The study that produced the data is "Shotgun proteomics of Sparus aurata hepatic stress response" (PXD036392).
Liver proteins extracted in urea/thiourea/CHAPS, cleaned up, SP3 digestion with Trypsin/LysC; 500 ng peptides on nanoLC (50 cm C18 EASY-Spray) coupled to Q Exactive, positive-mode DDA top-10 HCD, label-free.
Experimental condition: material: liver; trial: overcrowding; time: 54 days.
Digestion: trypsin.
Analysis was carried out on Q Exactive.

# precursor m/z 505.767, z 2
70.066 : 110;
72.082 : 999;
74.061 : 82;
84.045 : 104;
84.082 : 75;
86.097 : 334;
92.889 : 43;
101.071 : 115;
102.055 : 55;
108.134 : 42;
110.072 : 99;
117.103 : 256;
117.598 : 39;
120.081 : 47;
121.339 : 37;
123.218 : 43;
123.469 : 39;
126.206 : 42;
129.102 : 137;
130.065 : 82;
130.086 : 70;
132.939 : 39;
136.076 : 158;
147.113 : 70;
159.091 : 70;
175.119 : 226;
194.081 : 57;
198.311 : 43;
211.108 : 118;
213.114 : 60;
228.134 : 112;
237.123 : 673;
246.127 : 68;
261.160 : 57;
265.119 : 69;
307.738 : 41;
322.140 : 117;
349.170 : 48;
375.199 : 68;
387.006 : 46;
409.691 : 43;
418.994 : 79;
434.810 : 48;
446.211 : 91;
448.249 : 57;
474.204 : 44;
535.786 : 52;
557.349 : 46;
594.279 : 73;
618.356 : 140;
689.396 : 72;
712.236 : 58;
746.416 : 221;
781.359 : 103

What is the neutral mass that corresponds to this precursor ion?
1009.519 Da, the result of (m/z minus 1.00728) times 2.

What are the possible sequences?
TYGAGLSSVR
How sure: confident

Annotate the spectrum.
m/z 175.119: y1
m/z 448.249: y4
m/z 618.356: y6
m/z 689.396: y7
m/z 746.416: y8
m/z 265.119: b2
m/z 322.140: b3
m/z 74.061: a1
m/z 237.123: a2
m/z 72.082: imm(V)
m/z 86.097: imm(L/I)
m/z 136.076: imm(Y)

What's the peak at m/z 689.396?
Assignment for m/z 689.396: y7, i.e. the last 7 residues (AGLSSVR), charge 1+.

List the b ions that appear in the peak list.
b2 and b3.